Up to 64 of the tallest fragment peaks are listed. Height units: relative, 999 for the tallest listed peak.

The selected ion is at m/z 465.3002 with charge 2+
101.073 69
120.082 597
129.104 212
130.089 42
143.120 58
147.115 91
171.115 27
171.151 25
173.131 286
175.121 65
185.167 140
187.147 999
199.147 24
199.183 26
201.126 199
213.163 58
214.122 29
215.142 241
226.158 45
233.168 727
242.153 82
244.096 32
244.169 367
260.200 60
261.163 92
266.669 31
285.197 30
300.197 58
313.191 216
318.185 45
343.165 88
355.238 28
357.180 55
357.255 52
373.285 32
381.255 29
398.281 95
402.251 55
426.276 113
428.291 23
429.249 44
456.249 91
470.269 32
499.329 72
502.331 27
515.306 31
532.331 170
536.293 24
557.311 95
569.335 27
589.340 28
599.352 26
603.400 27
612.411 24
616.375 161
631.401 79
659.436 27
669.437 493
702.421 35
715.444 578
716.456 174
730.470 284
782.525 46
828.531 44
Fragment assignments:
147.115,y_1 +K
244.169,y_2 +P
357.255,y_3 +L
428.291,y_4 +A
499.329,y_5 +A
612.411,y_6 +L
669.437,y_7 +G
782.525,y_8 +I
261.163,b_2 +FI
318.185,b_3 +G
129.104,y_1-H2O
130.089,y_1-NH3
226.158,y_2-H2O
233.168,a_2
242.153,int(GLA)
313.191,int(GLAA)
355.238,int(IGLA)
120.082,Imm-F
Possible sequences:
* FIGLAALPK, confident
Modified residues: none
Elemental formula: C46H76N10O10
Calculated monoisotopic mass: 928.5746 Da
Error: +12.1 ppm
Explained intensity: 40%
Bond coverage: 8 of 8
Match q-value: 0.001
Protein match: Small ribosomal subunit protein uS14 (rpsN, A0AB35FWS2)
Protein's organism: Leuconostoc gelidum
Observed mass: 928.586 Da
Stretches of unproven order: none

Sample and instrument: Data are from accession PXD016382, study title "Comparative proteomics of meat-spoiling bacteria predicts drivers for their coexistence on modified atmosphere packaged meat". Conditions of this sample: material: bacterial cells; medium: meat simulation medium; time: exponential growth phase. Protease used: trypsin. The fragmentation method was HCD, and the measurements were made on Q Exactive HF-X.